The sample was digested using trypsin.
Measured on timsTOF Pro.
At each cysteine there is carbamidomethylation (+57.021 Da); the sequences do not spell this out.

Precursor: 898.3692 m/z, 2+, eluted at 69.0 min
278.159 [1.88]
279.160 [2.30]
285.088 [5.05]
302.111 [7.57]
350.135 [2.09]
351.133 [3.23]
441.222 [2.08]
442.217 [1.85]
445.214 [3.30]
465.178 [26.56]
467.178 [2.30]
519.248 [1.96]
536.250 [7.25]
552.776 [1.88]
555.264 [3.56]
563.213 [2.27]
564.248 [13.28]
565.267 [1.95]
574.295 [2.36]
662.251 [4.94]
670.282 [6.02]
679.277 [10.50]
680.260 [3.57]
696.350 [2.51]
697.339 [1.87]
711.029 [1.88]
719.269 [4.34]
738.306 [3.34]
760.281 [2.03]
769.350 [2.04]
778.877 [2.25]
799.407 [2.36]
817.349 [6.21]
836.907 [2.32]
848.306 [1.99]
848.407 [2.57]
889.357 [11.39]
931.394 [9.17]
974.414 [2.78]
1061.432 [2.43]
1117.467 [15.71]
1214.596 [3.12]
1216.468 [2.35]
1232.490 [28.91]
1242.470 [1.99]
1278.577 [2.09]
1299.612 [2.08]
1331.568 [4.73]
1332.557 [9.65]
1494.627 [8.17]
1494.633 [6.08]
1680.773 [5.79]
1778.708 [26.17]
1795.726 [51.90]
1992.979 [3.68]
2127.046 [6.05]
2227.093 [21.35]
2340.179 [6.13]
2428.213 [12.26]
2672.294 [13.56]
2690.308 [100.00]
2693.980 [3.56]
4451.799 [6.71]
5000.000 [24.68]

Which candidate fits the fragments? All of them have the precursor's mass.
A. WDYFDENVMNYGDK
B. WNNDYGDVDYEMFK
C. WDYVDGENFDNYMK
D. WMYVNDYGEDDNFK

WDYVDGENFDNYMK, listed as C. For the b and y ions, the match counts are 4 for A, 1 for B, 14 for C and 1 for D.

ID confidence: 0.99
Annotation: y2 278.16 | b2 302.11 | y3 441.22 | b3 465.18 | a4 536.25 | y4 555.26 | b4 564.25 | y5 670.28 | b5 679.28 | y6 817.35 | parent-H2O^2 889.36 | y7 931.39 | y9 1117.47 | y10 1232.49 | y11 1331.57 | y12 1494.63 | parent 1795.73